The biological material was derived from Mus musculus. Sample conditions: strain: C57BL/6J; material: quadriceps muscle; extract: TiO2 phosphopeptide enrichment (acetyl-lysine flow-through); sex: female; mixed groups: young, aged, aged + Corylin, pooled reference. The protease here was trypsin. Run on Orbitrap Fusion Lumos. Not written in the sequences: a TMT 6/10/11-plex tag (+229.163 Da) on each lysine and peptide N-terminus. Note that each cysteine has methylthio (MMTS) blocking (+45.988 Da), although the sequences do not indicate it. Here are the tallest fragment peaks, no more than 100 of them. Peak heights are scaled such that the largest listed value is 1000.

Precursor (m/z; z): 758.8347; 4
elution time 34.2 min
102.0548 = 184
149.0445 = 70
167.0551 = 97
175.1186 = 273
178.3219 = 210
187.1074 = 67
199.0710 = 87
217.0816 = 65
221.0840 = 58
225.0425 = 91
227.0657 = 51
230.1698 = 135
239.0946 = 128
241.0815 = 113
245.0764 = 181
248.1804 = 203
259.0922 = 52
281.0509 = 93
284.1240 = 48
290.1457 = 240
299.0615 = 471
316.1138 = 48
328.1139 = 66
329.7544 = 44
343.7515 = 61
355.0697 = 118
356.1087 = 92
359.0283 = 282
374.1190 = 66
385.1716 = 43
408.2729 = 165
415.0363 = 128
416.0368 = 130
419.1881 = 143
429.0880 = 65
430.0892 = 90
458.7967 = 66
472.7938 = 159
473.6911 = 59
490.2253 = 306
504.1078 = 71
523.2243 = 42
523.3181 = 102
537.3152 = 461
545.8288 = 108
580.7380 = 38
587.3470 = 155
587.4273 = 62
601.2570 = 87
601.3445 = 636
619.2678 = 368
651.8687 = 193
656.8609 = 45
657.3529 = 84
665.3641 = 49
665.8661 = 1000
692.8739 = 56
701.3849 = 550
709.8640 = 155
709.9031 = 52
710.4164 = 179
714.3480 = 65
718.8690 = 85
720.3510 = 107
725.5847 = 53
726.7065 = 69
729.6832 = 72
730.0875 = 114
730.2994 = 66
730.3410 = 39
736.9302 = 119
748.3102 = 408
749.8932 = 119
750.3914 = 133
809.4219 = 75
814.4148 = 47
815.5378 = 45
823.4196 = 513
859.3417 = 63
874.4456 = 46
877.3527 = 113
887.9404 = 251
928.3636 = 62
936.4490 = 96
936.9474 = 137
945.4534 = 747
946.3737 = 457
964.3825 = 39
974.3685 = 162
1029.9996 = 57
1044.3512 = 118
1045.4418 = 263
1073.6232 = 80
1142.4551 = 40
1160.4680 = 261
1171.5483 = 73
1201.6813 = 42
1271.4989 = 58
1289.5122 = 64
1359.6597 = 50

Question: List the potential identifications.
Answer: KVEEEQEADEEDVS[Phospho]EEEAEDR (confidence 0.99)

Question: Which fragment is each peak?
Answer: 175.12 (y1 +R), 290.15 (y2 +D), 419.19 (y3 +E), 490.23 (y4 +A), 619.27 (y5 +E), 748.31 (y6 +E), 877.35 (y7 +E), 1044.35 (y8 +S[Phospho]), 587.43 (b1 +K), 343.75 (b2^2+ +V), 815.54 (b3 +E), 408.27 (b3^2+), 472.79 (b4^2+ +E), 1073.62 (b5 +E), 537.32 (b5^2+), 1201.68 (b6 +Q), 601.34 (b6^2+), 665.87 (b7^2+ +E), 701.38 (b8^2+ +A), 823.42 (b10^2+ +DE), 887.94 (b11^2+ +E), 945.45 (b12^2+ +D), 601.26 (y5-18), 730.30 (y6-18), 859.34 (y7-18), 946.37 (y8-98), 473.69 (y8-98^2+), 1045.44 (y9-98), 523.22 (y9-98^2+), 1160.47 (y10-98), 580.74 (y10-98^2+), 1289.51 (y11-98), 656.86 (b7-18^2+), 657.35 (b7-17^2+), 692.87 (b8-17^2+), 749.89 (b9-18^2+), 750.39 (b9-17^2+), 814.41 (b10-18^2+), 936.45 (b12-18^2+), 936.95 (b12-17^2+), 217.08 (internal DE-28), 227.07 (internal DE-18), 241.08 (internal EE-18), 245.08 (internal DE), 259.09 (internal EE), 316.11 (internal EAD), 356.11 (internal DEE-18), 374.12 (internal DEE), 102.05 (imm(E)), 230.17 (whole tag)

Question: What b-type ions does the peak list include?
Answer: b1, b2, b3, b4, b5, b6, b7, b8, b10, b11 and b12.

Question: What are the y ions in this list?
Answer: y1, y2, y3, y4, y5, y6, y7 and y8.

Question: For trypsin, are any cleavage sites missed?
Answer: 1 skipped, after K1.